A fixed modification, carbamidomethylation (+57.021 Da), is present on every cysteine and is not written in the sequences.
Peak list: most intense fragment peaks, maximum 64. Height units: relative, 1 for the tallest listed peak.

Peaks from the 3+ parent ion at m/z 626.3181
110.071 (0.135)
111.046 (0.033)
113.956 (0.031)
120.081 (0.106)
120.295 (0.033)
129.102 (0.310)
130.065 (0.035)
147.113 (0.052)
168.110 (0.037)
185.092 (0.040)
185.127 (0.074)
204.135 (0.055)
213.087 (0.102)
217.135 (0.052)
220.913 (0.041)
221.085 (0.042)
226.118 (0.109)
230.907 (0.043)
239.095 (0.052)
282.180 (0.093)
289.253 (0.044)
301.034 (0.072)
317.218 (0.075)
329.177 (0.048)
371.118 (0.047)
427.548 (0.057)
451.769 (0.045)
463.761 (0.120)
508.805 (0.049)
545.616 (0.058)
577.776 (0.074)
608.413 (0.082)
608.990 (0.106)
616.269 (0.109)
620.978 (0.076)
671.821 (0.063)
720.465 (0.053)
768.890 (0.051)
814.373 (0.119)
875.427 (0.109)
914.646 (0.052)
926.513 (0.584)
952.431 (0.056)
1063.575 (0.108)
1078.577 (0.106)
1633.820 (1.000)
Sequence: KDPDINMHPFFFALGK
Confidence: 99%
Modifications: none
Calculated mass: 1875.9342 Da
Intensity explained: 64%
Cleavages seen: 8 of 15
Protein match: Acyl-CoA (8-3)-desaturase (FADS1, O60427)
Residues: 228-243
Species: Homo sapiens
Precursor neutral mass: 1875.932 Da
Order not fixed by the main ion series: K1-D2, D4-M7, P9-F11, F12-A13
Explained peaks: H immonium = 110.071; F immonium = 120.081; y1-H2O = 129.102; y1 = 147.113; DP-CO internal = 185.092; AL internal = 185.127; y2 = 204.135; DP internal = 213.087; b2-H2O = 226.118; y3 = 317.218; y8++ = 463.761; b11++ = 671.821; y13++ = 768.890; b7 = 814.373; y8 = 926.513; y9 = 1063.575; y14 = 1633.820

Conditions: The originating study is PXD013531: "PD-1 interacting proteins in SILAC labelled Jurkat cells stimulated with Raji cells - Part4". The sample was taken from Homo sapiens. Digest: trypsin. Instrument | Orbitrap Fusion Lumos. The peak lists were processed by MaxQuant, which moves fragments of known charge to their 1+ m/z.